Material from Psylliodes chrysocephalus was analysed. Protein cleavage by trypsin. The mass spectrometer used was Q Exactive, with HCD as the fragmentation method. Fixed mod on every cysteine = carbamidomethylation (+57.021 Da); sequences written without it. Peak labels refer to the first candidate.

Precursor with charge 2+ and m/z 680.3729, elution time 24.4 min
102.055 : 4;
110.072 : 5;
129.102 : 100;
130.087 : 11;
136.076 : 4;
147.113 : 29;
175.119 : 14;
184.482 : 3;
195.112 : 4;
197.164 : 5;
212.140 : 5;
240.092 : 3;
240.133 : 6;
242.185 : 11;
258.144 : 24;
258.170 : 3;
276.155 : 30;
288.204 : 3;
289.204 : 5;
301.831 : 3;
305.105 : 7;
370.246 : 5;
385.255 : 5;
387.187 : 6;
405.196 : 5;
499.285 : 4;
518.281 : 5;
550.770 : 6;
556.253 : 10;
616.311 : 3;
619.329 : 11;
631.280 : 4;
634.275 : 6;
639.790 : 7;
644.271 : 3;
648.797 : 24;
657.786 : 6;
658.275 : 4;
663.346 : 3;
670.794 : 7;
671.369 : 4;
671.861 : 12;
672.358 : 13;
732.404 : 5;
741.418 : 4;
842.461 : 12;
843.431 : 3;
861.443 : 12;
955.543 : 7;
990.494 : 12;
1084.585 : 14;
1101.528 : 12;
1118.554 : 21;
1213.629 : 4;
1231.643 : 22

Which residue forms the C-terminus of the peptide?
Lysine (K).

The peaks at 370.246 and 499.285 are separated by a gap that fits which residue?
The observed gap, 129.039, agrees with the residue mass of glutamate (E), 129.043.

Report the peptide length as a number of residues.
11 residues.

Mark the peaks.
ion	m/z
y1+ +K	147.113
y2+ +E	276.155
y3+ +E	405.196
y4+ +L	518.281
y5+ +T	619.329
y6+ +L	732.404
y7+ +E	861.443
y8+ +E	990.494
y9+ +Q	1118.554
y10+ +L	1231.643
b2+ +KL	242.185
b3+ +Q	370.246
b4+ +E	499.285
b6+ +EL	741.418
b7+ +T	842.461
b8+ +L	955.543
b9+ +E	1084.585
b10+ +E	1213.629
y1-H2O+	129.102
y1-NH3+	130.087
y2-H2O+	258.144
y3-H2O+	387.187
y9-NH3+	1101.528
y9-H2O++	550.770
p-H2O++	671.369
p-NH3++	671.861
Imm-E	102.055
p-NH3++ iso1	672.358

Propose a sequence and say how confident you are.
KLQEELTLEEK, probability 99%

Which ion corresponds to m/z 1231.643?
The ion observed at m/z 1231.643 is y10+. It represents the last 10 residues (LQEELTLEEK), charge 1+.

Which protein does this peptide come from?
Endoplasmic reticulum transmembrane protein (PSYICH_LOCUS13685, A0A9P0D318), residues 179 to 189.